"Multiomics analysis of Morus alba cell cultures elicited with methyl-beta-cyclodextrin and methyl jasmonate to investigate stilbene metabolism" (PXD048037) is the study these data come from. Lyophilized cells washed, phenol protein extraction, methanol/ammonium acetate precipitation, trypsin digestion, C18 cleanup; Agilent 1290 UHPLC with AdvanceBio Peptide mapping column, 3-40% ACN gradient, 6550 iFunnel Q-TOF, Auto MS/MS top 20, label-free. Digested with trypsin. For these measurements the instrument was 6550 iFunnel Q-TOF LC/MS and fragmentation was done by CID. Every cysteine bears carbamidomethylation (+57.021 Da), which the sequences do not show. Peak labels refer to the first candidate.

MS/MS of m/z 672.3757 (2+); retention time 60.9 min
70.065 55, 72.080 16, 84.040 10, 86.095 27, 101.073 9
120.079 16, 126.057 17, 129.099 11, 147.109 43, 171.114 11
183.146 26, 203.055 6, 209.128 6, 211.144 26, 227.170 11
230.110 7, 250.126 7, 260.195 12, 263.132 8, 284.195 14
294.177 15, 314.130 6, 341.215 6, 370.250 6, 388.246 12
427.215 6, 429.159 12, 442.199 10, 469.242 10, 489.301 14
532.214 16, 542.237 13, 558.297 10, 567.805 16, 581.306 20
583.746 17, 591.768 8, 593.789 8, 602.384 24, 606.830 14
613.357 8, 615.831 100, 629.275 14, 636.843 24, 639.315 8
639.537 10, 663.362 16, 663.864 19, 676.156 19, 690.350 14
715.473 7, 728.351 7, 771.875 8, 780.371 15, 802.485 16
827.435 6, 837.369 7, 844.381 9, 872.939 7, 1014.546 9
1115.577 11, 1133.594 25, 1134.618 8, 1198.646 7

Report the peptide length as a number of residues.
Its length is 12 residues.

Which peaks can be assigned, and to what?
615.831 → y11++
70.065 → immonium P
86.095 → immonium L/I
211.144 → b2+
183.146 → a2+
1133.594 → y10+
602.384 → y5+
663.864 → precursor-NH3++
663.362 → precursor-H2O++
802.485 → y7+
294.177 → b3-H2O+
489.301 → y4+
606.830 → y11-H2O++
284.195 → a3+
629.275 → b6+
542.237 → b5+
260.195 → y2+
429.159 → internal-PTDD
1115.577 → y10-H2O+
558.297 → y10-H2O++
1014.546 → y9-H2O+
230.110 → internal-TQ
715.473 → y6+
427.215 → b4+

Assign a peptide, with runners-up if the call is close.
LPTDDSLLTQIK - near certain, 99%

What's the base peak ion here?
The ion y11++ accounts for m/z 615.831: the last 11 residues (PTDDSLLTQIK), charge 2+.